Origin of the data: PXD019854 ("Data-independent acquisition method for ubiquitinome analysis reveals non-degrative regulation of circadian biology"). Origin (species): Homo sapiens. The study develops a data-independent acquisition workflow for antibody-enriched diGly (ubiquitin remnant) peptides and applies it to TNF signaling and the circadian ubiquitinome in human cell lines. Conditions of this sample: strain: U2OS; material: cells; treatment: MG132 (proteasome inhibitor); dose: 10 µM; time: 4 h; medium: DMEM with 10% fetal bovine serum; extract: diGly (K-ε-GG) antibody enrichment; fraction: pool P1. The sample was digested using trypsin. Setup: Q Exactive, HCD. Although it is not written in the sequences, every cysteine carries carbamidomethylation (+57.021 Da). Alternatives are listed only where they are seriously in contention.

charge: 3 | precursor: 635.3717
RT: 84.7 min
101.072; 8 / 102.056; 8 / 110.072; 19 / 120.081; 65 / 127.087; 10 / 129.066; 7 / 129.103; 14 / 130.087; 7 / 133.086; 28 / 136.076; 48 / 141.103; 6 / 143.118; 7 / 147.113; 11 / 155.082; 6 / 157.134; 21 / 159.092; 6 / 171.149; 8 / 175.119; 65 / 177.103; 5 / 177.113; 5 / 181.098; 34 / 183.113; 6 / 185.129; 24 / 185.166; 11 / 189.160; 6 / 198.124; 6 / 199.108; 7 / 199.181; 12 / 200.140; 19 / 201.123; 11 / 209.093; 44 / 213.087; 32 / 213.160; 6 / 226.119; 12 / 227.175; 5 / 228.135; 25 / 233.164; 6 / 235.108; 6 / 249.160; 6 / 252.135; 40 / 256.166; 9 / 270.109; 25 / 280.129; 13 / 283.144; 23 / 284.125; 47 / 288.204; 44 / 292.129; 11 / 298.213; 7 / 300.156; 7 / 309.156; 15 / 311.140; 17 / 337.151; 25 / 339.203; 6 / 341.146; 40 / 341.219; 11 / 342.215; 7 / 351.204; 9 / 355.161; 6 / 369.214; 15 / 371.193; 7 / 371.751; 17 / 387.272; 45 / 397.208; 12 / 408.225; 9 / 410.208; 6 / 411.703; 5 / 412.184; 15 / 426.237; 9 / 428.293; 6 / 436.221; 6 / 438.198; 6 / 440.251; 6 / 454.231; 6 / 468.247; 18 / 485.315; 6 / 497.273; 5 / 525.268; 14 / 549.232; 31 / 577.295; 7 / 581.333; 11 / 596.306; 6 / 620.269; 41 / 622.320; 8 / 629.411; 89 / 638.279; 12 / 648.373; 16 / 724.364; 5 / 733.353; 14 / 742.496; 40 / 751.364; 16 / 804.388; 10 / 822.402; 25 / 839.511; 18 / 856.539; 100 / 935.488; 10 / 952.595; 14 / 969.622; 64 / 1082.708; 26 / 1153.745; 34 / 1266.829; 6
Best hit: EPAGPDAIAILNIK[GG]VIR (0.99)
Elemental formula: C85H146N24O25
Error: +2.2 ppm
Matched intensity: 68%
Backbone bonds with an ion: 12 of 16
Protein's organism: Homo sapiens
Residues the ladder does not order: E1-P2, A3-G4, P5-A7
Assignments: {"int(AG-28)": 101.07, "a1": 102.06, "int(GP-28)": 127.09, "int(AG)": 129.07, "int(GP)": 155.08, "int(AI-28)": 157.13, "y1": 175.12, "int(AI)": 185.13, "int(VI-28)": 185.17, "a2": 199.11, "int(IL-28)": 199.18, "int(LN-28)": 200.14, "b2-18": 209.09, "int(PD)": 213.09, "int(VI)": 213.16, "int(PAG)": 226.12, "int(IL)": 227.18, "int(LN)": 228.14, "int(AIA)": 256.17, "int(GPD)": 270.11, "b3-18": 280.13, "int(PDA)": 284.13, "y2": 288.20, "int(IAI)": 298.21, "int(DAI)": 300.16, "b4-18": 337.15, "int(AGPD)": 341.15, "int(ILN)": 341.22, "int(K[GG]V)": 342.22, "b4": 355.16, "int(DAIA)": 371.19, "y5^2": 371.75, "y3": 387.27, "int(PDAI)": 397.21, "int(PAGPD)": 438.20, "int(PDAIA)": 468.25, "y7^2": 485.32, "b6-18": 549.23, "int(PDAIAI)": 581.33, "b7-18": 620.27, "y4": 629.41, "b7": 638.28, "b8-18": 733.35, "y5": 742.50, "b8": 751.36, "b9-18": 804.39, "b9": 822.40, "y15^2": 839.51, "y6": 856.54, "b10": 935.49, "y7-17": 952.60, "y7": 969.62, "y8": 1082.71, "y9": 1153.75, "y10": 1266.83}